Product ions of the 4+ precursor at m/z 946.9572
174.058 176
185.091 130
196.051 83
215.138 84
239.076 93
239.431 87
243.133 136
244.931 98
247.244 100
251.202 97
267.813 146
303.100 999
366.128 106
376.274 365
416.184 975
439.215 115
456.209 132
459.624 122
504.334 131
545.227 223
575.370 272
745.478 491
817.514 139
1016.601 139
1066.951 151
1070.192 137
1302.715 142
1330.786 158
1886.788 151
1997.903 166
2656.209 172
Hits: {"(+42.01)-MELEVPDEAESAEAGAVPSEAAWAAESGAAAGLAQK(+229.16)": "90%"}
PTMs: acetylation on the N-terminus and a TMT 6/10/11-plex tag on K36
Elemental formula: C159[13C]4H255N40[15N]O60S
Monoisotopic mass: 3783.7988 Da
Precursor mass error: +0.2 ppm
Share of listed intensity explained: 65%
Bond coverage: 9 of 35
Source protein: Phosphatidylinositol 4-phosphate 5-kinase type-1 gamma (PIP5K1C, O60331)
Protein positions: 1-36
Stretches of unproven order: V5-A24, A25-A31, G32-L33
Annotated peaks:
174.058 176 b1
185.091 130 internal PS
196.051 83 ?
215.138 84 internal EL-28
239.076 93 ?
239.431 87 ?
243.133 136 internal EL
244.931 98 ?
247.244 100 ?
251.202 97 ?
267.813 146 ?
303.100 999 b2
366.128 106 ?
376.274 365 y1
416.184 975 b3
439.215 115 ?
456.209 132 internal PSEAA
459.624 122 ?
504.334 131 y2
545.227 223 b4
575.370 272 y3
745.478 491 y5
817.514 139 ?
1016.601 139 ?
1066.951 151 ?
1070.192 137 ?
1302.715 142 y12
1330.786 158 ?
1886.788 151 ?
1997.903 166 ?
2656.209 172 ?

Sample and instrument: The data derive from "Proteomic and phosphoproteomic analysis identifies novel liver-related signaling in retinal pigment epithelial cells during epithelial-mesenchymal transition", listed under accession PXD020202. In terms of species, the sample is from Homo sapiens. The sample: strain: hiPSC-derived retinal pigment epithelium (from IMR-90 fibroblast iPSCs); material: cells. Cleaved with trypsin. Acquisition instrument: Q Exactive. The software merged each recognised isotope cluster into one peak at charge 1.